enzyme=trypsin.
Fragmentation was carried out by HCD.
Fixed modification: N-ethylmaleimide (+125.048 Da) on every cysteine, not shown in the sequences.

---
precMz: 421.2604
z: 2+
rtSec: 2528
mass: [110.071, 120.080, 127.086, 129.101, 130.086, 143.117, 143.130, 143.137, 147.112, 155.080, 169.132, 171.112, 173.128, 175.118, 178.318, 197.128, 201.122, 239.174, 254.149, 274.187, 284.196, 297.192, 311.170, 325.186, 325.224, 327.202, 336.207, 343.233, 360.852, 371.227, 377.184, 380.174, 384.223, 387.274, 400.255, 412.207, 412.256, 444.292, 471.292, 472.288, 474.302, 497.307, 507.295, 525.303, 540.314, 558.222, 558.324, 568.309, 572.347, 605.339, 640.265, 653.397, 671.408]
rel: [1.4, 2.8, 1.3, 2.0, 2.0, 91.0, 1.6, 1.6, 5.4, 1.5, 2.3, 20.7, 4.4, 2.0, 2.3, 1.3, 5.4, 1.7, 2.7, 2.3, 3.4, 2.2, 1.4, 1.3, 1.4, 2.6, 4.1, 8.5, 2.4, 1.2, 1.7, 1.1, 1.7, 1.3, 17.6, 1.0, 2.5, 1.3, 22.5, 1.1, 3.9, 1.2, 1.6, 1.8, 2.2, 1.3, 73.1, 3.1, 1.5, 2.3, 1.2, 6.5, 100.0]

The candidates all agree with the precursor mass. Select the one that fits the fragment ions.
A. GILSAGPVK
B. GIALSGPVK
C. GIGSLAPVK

Choice A, GILSAGPVK. Counting the matched b and y ions gives 10 for A, 6 for B and 5 for C.

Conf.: 99%
Peak assignments: [(127.086, "internal GP-CO"), (129.101, "y1-H2O"), (130.086, "y1-NH3"), (143.117, "a2"), (147.112, "y1"), (155.080, "internal GP"), (169.132, "internal PV-CO"), (171.112, "b2"), (173.128, "internal LS-CO"), (197.128, "internal PV"), (201.122, "internal LS"), (254.149, "internal GPV"), (284.196, "b3"), (325.186, "internal AGPV"), (325.224, "y3-H2O"), (327.202, "y7-H2O^2"), (336.207, "y7^2"), (343.233, "y3"), (371.227, "b4"), (400.255, "y4"), (412.256, "p-H2O^2"), (471.292, "y5"), (540.314, "y6-H2O"), (558.324, "y6"), (653.397, "y7-H2O"), (671.408, "y7")]